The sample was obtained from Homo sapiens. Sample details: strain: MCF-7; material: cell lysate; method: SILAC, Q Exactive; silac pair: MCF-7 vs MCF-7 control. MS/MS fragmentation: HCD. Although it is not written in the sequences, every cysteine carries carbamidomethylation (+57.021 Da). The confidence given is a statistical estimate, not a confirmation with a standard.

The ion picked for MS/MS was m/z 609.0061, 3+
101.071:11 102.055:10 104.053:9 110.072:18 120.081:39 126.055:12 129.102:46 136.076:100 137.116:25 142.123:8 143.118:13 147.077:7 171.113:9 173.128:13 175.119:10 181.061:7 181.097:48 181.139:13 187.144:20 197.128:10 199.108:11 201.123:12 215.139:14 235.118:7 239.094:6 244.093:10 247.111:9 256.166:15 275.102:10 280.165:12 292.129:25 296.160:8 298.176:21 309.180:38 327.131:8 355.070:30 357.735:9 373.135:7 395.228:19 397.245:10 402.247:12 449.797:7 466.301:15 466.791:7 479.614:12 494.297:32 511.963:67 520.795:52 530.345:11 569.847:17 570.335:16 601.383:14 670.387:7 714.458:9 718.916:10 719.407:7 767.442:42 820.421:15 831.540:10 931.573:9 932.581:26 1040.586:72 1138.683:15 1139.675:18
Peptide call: YQPPTVVPGGDLAKVQR
How sure: 0.99
Modifications: none | Intensity explained: 50% | Bond coverage: 10 of 16 | Precursor neutral mass: 1823.996 Da
Labelled peaks:
101.071 11 Q immonium
102.055 10 ?
104.053 9 ?
110.072 18 ?
120.081 39 ?
126.055 12 ?
129.102 46 ?
136.076 100 Y immonium
137.116 25 ?
142.123 8 ?
143.118 13 ?
147.077 7 ?
171.113 9 ?
173.128 13 ?
175.119 10 y1
181.061 7 ?
181.097 48 ?
181.139 13 ?
187.144 20 ?
197.128 10 ?
199.108 11 ?
201.123 12 ?
215.139 14 ?
235.118 7 ?
239.094 6 ?
244.093 10 ?
247.111 9 ?
256.166 15 ?
275.102 10 b2-17
280.165 12 int PTV-18
292.129 25 b2
296.160 8 int PPT
298.176 21 int PTV
309.180 38 ?
327.131 8 int PGGD
355.070 30 ?
357.735 9 y6^2
373.135 7 ?
395.228 19 int PPTV
397.245 10 int PTVV
402.247 12 y3
449.797 7 ?
466.301 15 ?
466.791 7 ?
479.614 12 y14^3
494.297 32 int PPTVV
511.963 67 y15^3
520.795 52 y10^2
530.345 11 y4
569.847 17 ?
570.335 16 y11^2
601.383 14 y5
670.387 7 y13^2
714.458 9 y6
718.916 10 y14^2
719.407 7 ?
767.442 42 y15^2
820.421 15 ?
831.540 10 ?
931.573 9 ?
932.581 26 ?
1040.586 72 y10
1138.683 15 ?
1139.675 18 ?